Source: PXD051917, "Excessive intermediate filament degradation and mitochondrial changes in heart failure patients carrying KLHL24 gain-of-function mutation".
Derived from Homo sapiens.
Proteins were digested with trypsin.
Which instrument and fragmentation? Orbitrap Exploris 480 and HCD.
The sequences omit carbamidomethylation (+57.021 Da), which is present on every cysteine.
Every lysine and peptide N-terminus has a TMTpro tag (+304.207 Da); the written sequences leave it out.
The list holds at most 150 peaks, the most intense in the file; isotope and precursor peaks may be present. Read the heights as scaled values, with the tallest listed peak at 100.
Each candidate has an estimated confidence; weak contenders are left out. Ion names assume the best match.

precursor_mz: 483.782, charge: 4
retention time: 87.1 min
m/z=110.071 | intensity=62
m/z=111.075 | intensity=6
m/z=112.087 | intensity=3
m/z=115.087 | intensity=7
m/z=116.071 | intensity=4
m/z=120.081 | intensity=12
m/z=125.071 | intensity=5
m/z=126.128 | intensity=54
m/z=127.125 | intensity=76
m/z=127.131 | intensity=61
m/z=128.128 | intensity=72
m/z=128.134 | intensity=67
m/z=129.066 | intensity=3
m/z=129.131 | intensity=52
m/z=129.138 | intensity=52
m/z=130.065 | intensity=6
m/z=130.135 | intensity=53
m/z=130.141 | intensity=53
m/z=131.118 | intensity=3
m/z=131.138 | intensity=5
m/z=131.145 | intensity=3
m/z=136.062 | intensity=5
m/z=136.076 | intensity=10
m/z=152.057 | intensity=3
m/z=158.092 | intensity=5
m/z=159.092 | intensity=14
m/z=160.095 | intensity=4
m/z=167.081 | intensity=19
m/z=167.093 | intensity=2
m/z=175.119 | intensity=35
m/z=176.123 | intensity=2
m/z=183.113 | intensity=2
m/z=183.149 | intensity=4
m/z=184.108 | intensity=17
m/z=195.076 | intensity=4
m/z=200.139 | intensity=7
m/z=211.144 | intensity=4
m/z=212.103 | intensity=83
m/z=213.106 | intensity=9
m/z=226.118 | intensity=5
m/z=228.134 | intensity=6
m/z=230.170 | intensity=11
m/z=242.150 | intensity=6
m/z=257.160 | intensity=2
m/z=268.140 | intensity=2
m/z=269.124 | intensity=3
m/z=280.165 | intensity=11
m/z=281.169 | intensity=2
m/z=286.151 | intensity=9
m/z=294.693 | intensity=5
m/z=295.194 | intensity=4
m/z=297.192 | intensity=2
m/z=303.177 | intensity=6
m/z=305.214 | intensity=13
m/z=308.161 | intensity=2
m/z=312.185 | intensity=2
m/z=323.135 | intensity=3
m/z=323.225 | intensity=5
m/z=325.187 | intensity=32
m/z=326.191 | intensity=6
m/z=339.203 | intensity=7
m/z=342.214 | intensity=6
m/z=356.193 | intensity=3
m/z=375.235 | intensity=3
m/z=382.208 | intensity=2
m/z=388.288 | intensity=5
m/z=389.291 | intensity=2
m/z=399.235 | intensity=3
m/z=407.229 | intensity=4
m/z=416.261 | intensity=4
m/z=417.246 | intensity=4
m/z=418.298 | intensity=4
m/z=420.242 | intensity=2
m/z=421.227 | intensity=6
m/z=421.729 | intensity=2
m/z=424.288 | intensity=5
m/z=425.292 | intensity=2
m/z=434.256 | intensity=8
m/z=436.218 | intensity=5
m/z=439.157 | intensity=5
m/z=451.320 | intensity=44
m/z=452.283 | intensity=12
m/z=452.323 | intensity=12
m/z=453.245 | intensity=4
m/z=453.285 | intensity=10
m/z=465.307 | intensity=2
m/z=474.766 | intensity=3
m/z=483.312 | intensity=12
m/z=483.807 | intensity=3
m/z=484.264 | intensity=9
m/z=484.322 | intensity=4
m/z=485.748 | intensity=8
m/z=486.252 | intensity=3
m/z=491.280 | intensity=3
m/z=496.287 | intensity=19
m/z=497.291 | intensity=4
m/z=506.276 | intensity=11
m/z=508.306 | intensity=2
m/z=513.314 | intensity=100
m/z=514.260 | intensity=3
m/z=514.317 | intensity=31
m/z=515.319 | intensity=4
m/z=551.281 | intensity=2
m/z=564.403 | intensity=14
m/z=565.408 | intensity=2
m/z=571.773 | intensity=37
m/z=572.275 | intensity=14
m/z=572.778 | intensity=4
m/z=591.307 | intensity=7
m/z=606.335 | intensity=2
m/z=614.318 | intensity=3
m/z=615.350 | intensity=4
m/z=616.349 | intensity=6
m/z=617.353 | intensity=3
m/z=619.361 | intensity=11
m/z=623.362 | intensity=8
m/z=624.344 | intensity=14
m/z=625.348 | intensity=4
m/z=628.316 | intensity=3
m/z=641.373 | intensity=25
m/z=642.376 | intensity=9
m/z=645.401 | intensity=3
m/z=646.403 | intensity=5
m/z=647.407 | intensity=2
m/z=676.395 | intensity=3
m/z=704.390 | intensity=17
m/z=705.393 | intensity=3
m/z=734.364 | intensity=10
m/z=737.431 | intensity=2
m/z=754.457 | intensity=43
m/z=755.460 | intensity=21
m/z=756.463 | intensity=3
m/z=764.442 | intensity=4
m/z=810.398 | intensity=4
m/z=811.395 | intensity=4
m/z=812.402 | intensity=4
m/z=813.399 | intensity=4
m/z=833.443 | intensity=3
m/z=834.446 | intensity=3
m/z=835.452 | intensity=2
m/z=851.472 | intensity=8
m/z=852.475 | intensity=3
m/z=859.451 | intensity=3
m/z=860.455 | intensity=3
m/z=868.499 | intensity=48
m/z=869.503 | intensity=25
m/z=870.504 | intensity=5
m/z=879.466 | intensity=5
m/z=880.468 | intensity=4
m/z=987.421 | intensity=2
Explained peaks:
451.320 → y1
564.403 → y2
420.242 → b1
591.307 → b3
704.390 → b4
421.227 → b5^2+
485.748 → b6^2+
514.260 → b7^2+
571.773 → b8^2+
628.316 → b9^2+
676.395 → a4
110.071 → Imm-H
305.214 → intact tag
126.128 → tag reporter
127.125 → tag reporter
127.131 → tag reporter
128.128 → tag reporter
128.134 → tag reporter
129.131 → tag reporter
129.138 → tag reporter
130.135 → tag reporter
130.141 → tag reporter
131.138 → tag reporter
131.145 → tag reporter
111.075 → Imm-H isotope
421.729 → b5^2+ isotope
452.323 → y1 isotope
486.252 → b6^2+ isotope
565.408 → y2 isotope
572.275 → b8^2+ isotope
572.778 → b8^2+ 2nd isotope
705.393 → b4 isotope
Hits:
  DGNLHEGDIILK (confidence 0.99)
Mods: only the fixed ones | Theoretical neutral mass: 1931.0973 Da | Share of listed intensity explained: 44% | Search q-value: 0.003 | Species: Homo sapiens | Observed mass: 1931.099 Da | Residues the ladder does not order: G2-N3